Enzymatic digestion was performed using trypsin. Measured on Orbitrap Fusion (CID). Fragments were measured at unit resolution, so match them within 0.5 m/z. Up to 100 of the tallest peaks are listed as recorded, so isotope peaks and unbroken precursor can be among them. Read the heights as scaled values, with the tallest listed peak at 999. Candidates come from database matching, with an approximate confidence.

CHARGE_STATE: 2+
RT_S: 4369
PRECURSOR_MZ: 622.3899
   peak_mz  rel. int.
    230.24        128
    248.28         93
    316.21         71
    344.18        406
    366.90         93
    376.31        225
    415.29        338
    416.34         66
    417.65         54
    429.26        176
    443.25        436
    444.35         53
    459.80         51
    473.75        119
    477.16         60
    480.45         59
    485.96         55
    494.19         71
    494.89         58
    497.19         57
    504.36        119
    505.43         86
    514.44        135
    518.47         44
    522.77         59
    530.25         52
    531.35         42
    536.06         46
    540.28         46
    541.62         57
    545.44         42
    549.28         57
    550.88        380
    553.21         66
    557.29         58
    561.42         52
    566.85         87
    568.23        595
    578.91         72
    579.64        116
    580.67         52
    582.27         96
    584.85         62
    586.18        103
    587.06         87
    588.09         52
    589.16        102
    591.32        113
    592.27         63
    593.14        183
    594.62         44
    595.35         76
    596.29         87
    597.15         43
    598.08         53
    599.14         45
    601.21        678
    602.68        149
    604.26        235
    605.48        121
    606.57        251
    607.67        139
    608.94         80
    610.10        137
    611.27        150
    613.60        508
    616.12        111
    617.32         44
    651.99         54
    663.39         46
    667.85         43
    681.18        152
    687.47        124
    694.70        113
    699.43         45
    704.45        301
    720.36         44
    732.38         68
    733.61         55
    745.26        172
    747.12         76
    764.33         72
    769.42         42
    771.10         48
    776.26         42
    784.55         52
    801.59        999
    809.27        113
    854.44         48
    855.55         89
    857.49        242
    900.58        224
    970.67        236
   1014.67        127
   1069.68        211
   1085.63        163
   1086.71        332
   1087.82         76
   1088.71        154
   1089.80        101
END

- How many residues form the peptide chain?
  Length: 8 residues.

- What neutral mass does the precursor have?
  By the relation M = (m/z − 1.00728) × 2, M is 1242.765 Da.

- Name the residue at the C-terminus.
  Arginine, symbol R.

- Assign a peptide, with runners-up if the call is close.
  [TMT6plex]-NVPFK[Acetyl]IVR
Probability correct: 99%

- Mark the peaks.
  316.21	a1
344.18	b1
415.29	a2
443.25	b2
444.35	b2 13C
557.29	y4
613.60	parent-H2O++
687.47	b4 or y5-NH3
704.45	y5
784.55	y6-NH3
801.59	y6
857.49	b5
900.58	y7
970.67	b6
1069.68	b7

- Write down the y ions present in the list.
  y4, y5, y6 and y7.